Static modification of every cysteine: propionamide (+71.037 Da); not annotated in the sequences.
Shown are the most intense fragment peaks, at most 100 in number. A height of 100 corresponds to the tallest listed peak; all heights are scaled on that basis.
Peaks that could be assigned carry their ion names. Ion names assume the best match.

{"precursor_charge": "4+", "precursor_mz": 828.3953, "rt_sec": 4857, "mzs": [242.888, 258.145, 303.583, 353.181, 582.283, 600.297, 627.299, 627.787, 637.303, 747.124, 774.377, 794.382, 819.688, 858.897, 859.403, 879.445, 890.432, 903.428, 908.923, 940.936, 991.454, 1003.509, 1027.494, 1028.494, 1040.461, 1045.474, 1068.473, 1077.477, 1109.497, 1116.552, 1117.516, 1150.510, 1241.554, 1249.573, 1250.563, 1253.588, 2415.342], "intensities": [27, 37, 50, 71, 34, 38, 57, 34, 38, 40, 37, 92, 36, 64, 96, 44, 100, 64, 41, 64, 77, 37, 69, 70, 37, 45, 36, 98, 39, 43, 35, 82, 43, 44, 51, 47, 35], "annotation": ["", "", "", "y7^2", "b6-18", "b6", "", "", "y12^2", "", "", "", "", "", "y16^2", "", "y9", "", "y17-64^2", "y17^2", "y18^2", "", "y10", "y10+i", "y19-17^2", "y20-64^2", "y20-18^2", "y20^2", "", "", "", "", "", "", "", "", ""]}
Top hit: ELQAGTPLSLFGDTYESQ(deam)VM(ox)VHGQGSSEGLR, probability 0.30 / ELQAGTPLSLFGDTYESQVM(ox)VHGQGSSEGLR as its M+1 isotope, probability 0.25
A deamidated peptide is hard to tell from a heavier isotope of the unmodified one.

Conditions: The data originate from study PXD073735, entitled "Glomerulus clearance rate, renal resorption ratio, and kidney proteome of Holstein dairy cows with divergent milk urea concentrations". Material from Bos taurus was analysed. Recorded for this sample: strain: German Holstein; material: kidney cortex and medulla; medium: total mixed ration, 15% crude protein. Proteins were digested with trypsin. The instrument was Q Exactive HF.